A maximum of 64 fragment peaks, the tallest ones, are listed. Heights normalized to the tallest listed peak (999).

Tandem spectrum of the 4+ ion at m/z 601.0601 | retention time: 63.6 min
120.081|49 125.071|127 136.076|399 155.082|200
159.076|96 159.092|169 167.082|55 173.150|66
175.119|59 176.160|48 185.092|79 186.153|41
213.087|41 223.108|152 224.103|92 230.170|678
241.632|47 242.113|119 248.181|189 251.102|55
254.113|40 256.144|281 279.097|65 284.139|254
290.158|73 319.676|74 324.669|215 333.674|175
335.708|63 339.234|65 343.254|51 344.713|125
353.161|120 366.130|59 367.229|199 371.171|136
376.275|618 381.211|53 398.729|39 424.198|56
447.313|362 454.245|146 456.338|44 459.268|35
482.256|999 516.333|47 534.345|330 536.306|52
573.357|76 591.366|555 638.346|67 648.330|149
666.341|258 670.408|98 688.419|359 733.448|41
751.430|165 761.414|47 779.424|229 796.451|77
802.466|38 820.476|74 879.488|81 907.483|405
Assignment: [+229.1629]-HDPSLQPWSASYDPGSAK[+229.1629]
Certainty: very strong, 99%
Modified residues: a TMT 6/10/11-plex tag on the N-terminus and a TMT 6/10/11-plex tag on K18 | Explained intensity: 88% | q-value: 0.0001 | Protein match: Carbonic anhydrase 3 (Ca3, P16015) | Species: Mus musculus | Measured neutral mass: 2400.211 Da | Order taken from the database: P7-D13
Assigned peaks: 136.076: imm. Y | 155.082: int PG | 159.076: int SA | 159.092: imm. W | 167.082: int PS-H2O | 185.092: int PS | 213.087: int DP | 223.108: int SY-CO | 224.103: int PGS-H2O | 230.170: intact tag | 241.632: b2++ | 242.113: int PGS | 251.102: int SY | 256.144: int PW-CO | 279.097: int YD | 284.139: int PW | 290.158: b3++ | 324.669: b4-H2O++ | 333.674: b4++ | 335.708: y5-H2O++ | 339.234: a1+ | 344.713: y5++ | 353.161: int PWS-H2O | 366.130: int SYD | 367.229: b1+ | 371.171: int PWS | 376.275: y1+ | 381.211: b5-H2O++ | 447.313: y2+ | 454.245: b6++ | 482.256: b2+ | 516.333: y3-H2O+ | 534.345: y3+ | 573.357: y4-H2O+ | 591.366: y4+ | 638.346: a4+ | 648.330: b4-H2O+ | 666.341: b4+ | 670.408: y5-H2O+ | 688.419: y5+ | 751.430: a5+ | 761.414: b5-H2O+ | 779.424: b5+ | 879.488: a6+ | 907.483: b6+

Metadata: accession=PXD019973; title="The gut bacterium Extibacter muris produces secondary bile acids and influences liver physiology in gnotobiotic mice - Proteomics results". In terms of species, the sample is from Mus musculus. Conditions of this sample: material: liver. For digestion, trypsin was used. The instrument was Q Exactive HF.